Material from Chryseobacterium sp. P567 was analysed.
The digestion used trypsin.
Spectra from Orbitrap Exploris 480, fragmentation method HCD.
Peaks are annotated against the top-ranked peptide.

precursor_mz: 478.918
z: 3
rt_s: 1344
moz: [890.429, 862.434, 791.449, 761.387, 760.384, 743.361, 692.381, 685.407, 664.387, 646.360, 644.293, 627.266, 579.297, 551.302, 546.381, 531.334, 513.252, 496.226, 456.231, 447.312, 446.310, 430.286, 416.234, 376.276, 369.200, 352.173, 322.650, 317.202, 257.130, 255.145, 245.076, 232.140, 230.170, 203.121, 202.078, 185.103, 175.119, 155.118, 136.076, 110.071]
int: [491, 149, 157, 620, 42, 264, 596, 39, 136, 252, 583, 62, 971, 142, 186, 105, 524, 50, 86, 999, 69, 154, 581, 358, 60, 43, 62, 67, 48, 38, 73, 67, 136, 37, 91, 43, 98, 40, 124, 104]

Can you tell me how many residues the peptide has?
It contains 11 residues.

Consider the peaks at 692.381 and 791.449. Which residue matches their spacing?
The two peaks differ by 99.068; this matches valine (V), residue mass 99.068.

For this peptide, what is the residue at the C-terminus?
R (arginine).

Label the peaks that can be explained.
175.119: y1+ +R | 232.140: y2+ +G | 369.200: y3+ +H | 185.103: y3++ | 456.231: y4+ +S | 513.252: y5+ +G | 257.130: y5++ | 644.293: y6+ +M | 322.650: y6++ | 743.361: y7+ +V | 416.234: b2+ +[+229.1629]-AD | 579.297: b3+ +Y | 692.381: b4+ +I | 791.449: b5+ +V | 352.173: y3-NH3+ | 496.226: y5-NH3+ | 627.266: y6-NH3+ | 551.302: a3+ | 664.387: a4+ | 110.071: immonium H | 136.076: immonium Y | 230.170: cleaved tag

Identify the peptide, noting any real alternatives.
[+229.1629]-ADYIVMGSHGR
Match probability: 99%

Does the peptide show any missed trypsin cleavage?
No site was missed.

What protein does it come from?
Universal stress protein (EG352_10840, A0A1Z3W4T2, Chryseobacterium indologenes), residues 105 to 115; number of other genes with the same peptide: 2.

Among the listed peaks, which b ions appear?
b2, b3, b4 and b5.

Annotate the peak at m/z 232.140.
The ion y2+ accounts for m/z 232.140: the last 2 residues (GR), charge 1+.